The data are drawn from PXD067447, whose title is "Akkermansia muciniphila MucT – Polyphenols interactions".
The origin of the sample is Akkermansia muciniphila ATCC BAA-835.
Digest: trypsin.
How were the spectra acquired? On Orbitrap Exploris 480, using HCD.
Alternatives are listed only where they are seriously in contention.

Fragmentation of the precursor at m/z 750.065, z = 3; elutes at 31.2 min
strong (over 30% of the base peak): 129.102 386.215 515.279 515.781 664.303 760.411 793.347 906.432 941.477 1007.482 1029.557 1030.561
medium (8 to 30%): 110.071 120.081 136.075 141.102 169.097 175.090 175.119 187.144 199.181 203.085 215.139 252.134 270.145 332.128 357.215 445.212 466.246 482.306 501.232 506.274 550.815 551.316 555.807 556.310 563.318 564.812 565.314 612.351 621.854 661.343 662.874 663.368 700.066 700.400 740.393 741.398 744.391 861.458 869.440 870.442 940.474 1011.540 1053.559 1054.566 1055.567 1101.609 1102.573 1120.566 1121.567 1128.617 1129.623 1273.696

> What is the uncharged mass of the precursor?
Subtract 1.00728 from the m/z and multiply the result by 3: 2247.173 Da.

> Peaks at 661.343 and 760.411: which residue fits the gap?
They sit 99.068 apart, and that matches valine (V) (residue mass 99.068).

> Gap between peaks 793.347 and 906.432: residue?
The match is leucine or isoleucine (L/I): gap 113.085, residue mass 113.084.

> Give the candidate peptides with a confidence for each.
RNKFDVPATVLTIEYDPNR
Probability: 0.99

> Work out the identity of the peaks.
y1 +R 175.119
y3 +PN 386.215
y5 +YD 664.303
y6 +E 793.347
y7 +I 906.432
y8 +T 1007.482
y9 +L 1120.566
b5 661.343
b6 +V 760.411
b9 +PAT 1029.557
b9^2+ 515.279
b10 +V 1128.617
b10^2+ 564.812
b9-18 1011.540
b9-18^2+ 506.274
b10-18^2+ 555.807
b11-18^2+ 612.351
b12-18^2+ 662.874
b12-17^2+ 663.368
p-17^3+ 744.391
internal-PA-28 141.102
internal-PA 169.097
internal-LT-28 187.144
internal-LT 215.139
internal-PAT-18 252.134
internal-PAT 270.145
immonium F 120.081
immonium Y 136.075
b9^2+ M+1 515.781
b10^2+ M+1 565.314
y9 M+1 1121.567
b10 M+1 1129.623
Looks chimeric with: AMEILAEEEPLPR (2+), giving b2 203.085, b3 332.128, b4 445.212, y4 482.306, y6 740.393, y7 869.440, y8 940.474, y9 1053.559